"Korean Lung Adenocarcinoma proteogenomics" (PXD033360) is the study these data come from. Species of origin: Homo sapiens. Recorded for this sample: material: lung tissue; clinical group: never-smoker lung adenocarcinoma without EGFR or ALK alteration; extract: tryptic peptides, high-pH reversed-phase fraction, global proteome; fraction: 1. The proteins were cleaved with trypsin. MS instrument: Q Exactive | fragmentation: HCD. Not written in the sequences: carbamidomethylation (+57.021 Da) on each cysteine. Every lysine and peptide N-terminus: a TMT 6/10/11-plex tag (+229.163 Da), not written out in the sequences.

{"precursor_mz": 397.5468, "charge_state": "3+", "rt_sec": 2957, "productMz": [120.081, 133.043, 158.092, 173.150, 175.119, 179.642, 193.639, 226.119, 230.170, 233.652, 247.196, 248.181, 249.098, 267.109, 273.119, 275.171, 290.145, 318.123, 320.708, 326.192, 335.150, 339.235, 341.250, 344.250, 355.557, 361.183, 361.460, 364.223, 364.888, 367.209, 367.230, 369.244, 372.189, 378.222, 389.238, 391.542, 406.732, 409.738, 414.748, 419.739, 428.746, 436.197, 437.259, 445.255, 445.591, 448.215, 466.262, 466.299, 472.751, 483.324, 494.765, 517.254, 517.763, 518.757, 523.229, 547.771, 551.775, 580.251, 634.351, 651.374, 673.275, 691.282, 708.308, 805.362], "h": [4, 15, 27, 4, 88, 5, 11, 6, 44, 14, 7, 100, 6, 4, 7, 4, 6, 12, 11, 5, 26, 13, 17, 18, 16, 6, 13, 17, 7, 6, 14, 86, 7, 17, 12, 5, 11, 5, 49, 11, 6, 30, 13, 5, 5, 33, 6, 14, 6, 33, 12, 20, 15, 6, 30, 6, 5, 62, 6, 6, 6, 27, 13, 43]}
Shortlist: {"RPQGSTCR": "99%"}
Elemental formula: C44[13C]4H84N17[15N]O15S
Precursor error: -0.3 ppm
Backbone bonds with an ion: 7 of 7
Protein: Complement C2 (C2, P06681)
Residues whose order the peaks leave open: none
Peak assignments: 133.043 Imm-C(cam); 158.092 y1-NH3; 175.119 y1; 193.639 b1^2; 226.119 int(PQ); 230.170 cleaved tag; 233.652 b2-NH3^2; 273.119 int(QGS); 318.123 y2-NH3; 326.192 b4-NH3^2; 335.150 y2; 378.222 b5^2; 391.542 prec-H2O^3; 419.739 b6-H2O^2; 428.746 b6^2; 436.197 y3; 466.299 b2-NH3; 483.324 b2; 523.229 y4; 580.251 y5; 651.374 b4-NH3; 691.282 y6-NH3; 708.308 y6; 805.362 y7